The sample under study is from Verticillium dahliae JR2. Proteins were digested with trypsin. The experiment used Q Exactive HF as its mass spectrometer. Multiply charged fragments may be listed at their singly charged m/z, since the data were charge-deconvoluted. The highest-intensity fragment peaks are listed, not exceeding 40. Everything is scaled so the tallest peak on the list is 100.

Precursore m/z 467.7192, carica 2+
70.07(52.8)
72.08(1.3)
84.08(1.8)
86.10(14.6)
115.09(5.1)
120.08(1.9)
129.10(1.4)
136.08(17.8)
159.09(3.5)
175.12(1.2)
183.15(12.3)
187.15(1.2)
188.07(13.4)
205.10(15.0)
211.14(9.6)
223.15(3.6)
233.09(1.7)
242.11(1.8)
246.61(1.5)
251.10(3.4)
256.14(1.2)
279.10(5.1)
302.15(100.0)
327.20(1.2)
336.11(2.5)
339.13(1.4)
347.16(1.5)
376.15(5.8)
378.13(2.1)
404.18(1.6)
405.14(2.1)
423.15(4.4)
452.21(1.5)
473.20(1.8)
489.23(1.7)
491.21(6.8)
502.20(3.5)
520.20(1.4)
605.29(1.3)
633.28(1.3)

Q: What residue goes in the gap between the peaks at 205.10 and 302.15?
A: The spacing of 97.05 matches proline (P), whose residue mass is 97.05.

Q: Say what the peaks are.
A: 205.10 is y(1) +W; 302.15 is y(2) +P; 279.10 is b(2) +YD; 423.15 is b(4) +GS; 520.20 is b(5) +P; 633.28 is b(6) +L; 405.14 is b(4)-18; 502.20 is b(5)-18; 251.10 is a(2); 605.29 is a(6); 183.15 is int PL-28; 211.14 is int PL; 242.11 is int GSP; 70.07 is imm. P; 86.10 is imm. L/I; 136.08 is imm. Y; 159.09 is imm. W

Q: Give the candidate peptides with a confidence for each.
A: YDGSPLPW (almost certain)

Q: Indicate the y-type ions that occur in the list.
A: y1 and y2.